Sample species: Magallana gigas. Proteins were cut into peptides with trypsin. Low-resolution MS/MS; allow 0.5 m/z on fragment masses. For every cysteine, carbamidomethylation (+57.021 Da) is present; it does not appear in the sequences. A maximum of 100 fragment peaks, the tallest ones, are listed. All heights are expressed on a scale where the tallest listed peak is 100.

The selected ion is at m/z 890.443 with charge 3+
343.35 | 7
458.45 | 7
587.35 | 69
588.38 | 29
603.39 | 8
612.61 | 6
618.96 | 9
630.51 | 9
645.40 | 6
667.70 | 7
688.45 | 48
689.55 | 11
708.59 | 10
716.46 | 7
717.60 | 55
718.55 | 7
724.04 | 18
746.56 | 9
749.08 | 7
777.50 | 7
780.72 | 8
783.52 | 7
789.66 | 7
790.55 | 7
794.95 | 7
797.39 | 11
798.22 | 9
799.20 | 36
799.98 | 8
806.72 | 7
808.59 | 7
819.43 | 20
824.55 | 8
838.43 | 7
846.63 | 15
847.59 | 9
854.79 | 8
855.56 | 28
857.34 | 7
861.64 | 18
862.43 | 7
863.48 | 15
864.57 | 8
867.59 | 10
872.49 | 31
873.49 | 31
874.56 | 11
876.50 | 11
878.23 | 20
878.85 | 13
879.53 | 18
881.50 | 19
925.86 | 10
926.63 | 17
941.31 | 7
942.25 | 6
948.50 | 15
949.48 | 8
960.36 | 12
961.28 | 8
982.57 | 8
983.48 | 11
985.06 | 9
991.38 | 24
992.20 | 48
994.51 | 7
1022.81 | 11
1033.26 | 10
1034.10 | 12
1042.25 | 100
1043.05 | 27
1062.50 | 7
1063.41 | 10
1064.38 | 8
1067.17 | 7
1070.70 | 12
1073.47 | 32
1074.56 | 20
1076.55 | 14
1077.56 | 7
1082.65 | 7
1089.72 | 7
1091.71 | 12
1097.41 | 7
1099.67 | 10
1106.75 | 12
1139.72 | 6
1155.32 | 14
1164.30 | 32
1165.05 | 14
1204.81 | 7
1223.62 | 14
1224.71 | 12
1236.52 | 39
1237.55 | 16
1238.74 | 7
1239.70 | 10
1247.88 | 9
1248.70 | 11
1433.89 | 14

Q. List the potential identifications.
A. {"GYDANKDPVLYPIFQEMTPFPAR": "99%"}

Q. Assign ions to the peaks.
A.
m/z 343.35: y3+
m/z 587.35: y5+
m/z 588.38: y5+ isotope
m/z 618.96: b11++
m/z 688.45: y6+
m/z 689.55: y6+ isotope
m/z 717.60: y12++
m/z 724.04: b13++
m/z 797.39: b14++
m/z 799.20: y13++
m/z 819.43: y7+
m/z 855.56: y14++
m/z 861.64: b15++
m/z 925.86: b16++
m/z 948.50: y8+
m/z 949.48: y8+ isotope
m/z 960.36: b9+
m/z 961.28: b9+ isotope
m/z 982.57: b17-H2O++
m/z 991.38: b17++
m/z 1042.25: b18++
m/z 1073.47: b10+
m/z 1074.56: b10+ isotope
m/z 1076.55: y9+
m/z 1077.56: y9+ isotope
m/z 1155.32: b20-H2O++
m/z 1164.30: b20++
m/z 1223.62: y10+
m/z 1224.71: y10+ isotope
m/z 1236.52: b11+
m/z 1237.55: b11+ isotope
m/z 1433.89: y12+

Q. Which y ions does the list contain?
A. y3, y5, y6, y7, y8, y9, y10, y12, y13 and y14.